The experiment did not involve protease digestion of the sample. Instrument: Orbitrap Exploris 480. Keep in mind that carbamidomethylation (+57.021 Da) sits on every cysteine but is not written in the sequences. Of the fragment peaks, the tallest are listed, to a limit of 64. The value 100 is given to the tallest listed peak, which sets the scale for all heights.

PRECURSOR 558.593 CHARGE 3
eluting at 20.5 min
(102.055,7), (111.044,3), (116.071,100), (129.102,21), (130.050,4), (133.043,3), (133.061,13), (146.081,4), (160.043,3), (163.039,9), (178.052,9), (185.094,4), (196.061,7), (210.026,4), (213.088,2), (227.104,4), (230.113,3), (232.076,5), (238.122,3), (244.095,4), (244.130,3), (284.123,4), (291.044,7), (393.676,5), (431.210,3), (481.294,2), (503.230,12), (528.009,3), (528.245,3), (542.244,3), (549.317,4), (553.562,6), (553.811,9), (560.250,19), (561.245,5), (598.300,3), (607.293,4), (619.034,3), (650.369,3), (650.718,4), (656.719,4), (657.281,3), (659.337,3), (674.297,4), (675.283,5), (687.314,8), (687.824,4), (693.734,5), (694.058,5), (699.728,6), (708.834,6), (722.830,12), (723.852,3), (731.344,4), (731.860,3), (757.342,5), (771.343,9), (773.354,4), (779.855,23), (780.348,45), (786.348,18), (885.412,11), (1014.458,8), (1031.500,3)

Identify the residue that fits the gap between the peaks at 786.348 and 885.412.
Observed difference: 99.064. Matching residue: valine (V). Residue mass: 99.068.

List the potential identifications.
- KDCVGPEVEKACANP, 99%

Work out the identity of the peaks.
102.055 (imm(E)), 116.071 (y1), 133.043 (imm(C(cam))), 213.088 (y2-NH3), 227.104 (b2-NH3), 230.113 (y2), 232.076 (AC internal), 244.130 (b2), 284.123 (y3-NH3), 393.676 (b7^2), 431.210 (KACA internal), 503.230 (b4), 542.244 (b5-H2O), 560.250 (b5), 598.300 (b11-H2O^2), 607.293 (b11^2), 687.314 (b12^2), 722.830 (b13^2), 771.343 (y7-H2O), 779.855 (b14^2), 786.348 (b7), 885.412 (b8), 1014.458 (b9)